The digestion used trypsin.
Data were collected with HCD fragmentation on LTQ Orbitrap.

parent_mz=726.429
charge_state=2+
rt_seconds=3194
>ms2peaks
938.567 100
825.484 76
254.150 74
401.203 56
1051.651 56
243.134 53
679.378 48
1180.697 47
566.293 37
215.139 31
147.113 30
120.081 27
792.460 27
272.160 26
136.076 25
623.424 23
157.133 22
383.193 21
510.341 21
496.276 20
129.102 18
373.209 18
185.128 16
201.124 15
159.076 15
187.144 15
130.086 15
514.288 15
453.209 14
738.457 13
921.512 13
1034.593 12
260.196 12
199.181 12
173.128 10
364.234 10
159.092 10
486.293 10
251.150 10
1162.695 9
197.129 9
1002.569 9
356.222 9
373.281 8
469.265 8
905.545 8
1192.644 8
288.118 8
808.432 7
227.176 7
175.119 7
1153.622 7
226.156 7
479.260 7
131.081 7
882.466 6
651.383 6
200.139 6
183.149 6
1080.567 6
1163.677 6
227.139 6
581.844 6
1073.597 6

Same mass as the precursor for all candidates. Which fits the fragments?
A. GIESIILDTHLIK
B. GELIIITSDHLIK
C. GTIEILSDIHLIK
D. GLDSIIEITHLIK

Option: C; peptide: GTIEILSDIHLIK. Matching the b and y ions to the spectrum gives 5 for A, 5 for B, 14 for C and 5 for D.

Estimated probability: 99%
Fragment assignments:
mz,ion
938.567,y8
825.484,y7
254.150,b3-H2O
401.203,b4
1051.651,y9
243.134,internal IE
1180.697,y10
215.139,internal TI
147.113,y1
272.160,b3
623.424,y5
383.193,b4-H2O
510.341,y4
496.276,b5-H2O
129.102,y1-H2O
373.209,a4
201.124,internal LS
159.076,b2
187.144,internal TI-CO
130.086,y1-NH3
514.288,b5
453.209,internal SDIH
738.457,y6
260.196,y2
199.181,internal IL-CO
173.128,internal LS-CO
364.234,internal IHL
486.293,a5
251.150,internal IH
197.129,internal TI-H2O
373.281,y3
227.176,internal IL
479.260,internal DIHL
131.081,a2
1163.677,y10-NH3
581.844,y10-H2O²⁺